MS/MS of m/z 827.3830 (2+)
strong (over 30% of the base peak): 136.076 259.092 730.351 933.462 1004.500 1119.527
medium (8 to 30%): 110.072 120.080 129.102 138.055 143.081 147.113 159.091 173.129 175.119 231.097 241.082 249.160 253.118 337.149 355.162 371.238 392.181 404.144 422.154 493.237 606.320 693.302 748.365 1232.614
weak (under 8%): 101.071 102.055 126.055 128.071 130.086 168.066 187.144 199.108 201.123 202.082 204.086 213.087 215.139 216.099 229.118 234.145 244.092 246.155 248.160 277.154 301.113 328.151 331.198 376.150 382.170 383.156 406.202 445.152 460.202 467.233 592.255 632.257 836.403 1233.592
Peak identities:
* 102.055 = a_1
* 136.076 = imm. Y
* 173.129 = internal IS-CO
* 175.119 = y_1
* 199.108 = internal PT
* 201.123 = internal IS
* 229.118 = internal LD
* 231.097 = a_2
* 241.082 = b_2-H2O
* 249.160 = internal YL-CO
* 259.092 = b_2
* 277.154 = internal YL
* 328.151 = internal PTE
* 392.181 = internal YLD
* 404.144 = b_3-H2O
* 406.202 = y_4
* 422.154 = b_3
* 467.233 = y_9^2
* 493.237 = y_5
* 606.320 = y_6
* 632.257 = b_5-H2O
* 836.403 = y_8
* 933.462 = y_9
* 1004.500 = y_10
* 1119.527 = y_11
* 1232.614 = y_12
Candidates:
  EEYLDAPTEISSGSR [0.99]
Chemical formula: C69H108N18O29; Theoretical neutral mass: 1652.7530 Da; Intensity explained: 61%; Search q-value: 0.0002

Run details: Taxonomy: Drosophila melanogaster. Proteins were subjected to digestion with trypsin. Instrument: Q Exactive; fragmentation: HCD.